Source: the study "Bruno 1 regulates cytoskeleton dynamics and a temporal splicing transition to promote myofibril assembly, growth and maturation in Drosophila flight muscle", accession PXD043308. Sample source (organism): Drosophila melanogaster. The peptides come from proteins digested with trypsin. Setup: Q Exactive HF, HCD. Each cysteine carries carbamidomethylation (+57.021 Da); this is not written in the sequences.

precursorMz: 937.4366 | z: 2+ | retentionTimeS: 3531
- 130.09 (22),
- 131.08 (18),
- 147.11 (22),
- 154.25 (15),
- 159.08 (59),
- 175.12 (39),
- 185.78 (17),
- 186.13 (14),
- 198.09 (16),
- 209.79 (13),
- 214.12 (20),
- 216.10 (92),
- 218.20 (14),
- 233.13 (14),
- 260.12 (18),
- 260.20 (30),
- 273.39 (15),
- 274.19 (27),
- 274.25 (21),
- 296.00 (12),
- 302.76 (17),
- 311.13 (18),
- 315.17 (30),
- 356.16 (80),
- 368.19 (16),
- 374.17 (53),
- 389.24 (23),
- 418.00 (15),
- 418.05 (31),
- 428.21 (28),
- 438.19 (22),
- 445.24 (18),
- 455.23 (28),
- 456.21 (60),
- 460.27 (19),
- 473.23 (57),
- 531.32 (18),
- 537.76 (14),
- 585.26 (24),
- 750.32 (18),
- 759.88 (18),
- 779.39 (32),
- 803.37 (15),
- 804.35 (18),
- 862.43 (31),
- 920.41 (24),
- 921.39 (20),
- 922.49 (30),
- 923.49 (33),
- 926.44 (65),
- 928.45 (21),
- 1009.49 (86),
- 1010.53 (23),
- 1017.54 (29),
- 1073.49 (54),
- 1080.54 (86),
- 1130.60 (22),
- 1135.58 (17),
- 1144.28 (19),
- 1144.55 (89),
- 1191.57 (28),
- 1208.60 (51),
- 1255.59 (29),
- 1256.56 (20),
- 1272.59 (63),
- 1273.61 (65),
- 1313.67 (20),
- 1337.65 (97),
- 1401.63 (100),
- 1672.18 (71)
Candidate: SATNVEQAFM(ox)TM(ox)AAEIK (0.99)
Modified residues: oxidation on M10 and oxidation on M12 | Formula: C78H128N20O29S2 | Calculated mass: 1872.8598 Da | Mass error: -0.6 ppm | Intensity explained: 55% | Bonds covered: 14 of 16 | Organism: Drosophila melanogaster
Annotation: y1 147.11 | y2 260.20 | y3 389.24 | y4 460.27 | y5 531.32 | y7 779.39 | y8 926.44 | y9 1073.49 | y10 1144.55 | y11 1272.59 | y12 1401.63 | b2 159.08 | b3 260.12 | b4 374.17 | b5 473.23 | y1-17 130.09 | y8-64 862.43 | y10-64 1080.54 | y11-64 1208.60 | b4-18 356.16 | b5-18 455.23 | b5-17 456.21 | b6-17 585.26 | a2 131.08 | a5 445.24 | int TN-18 198.09 | int NV 214.12 | int TN 216.10 | int TNV 315.17 | int VEQA 428.21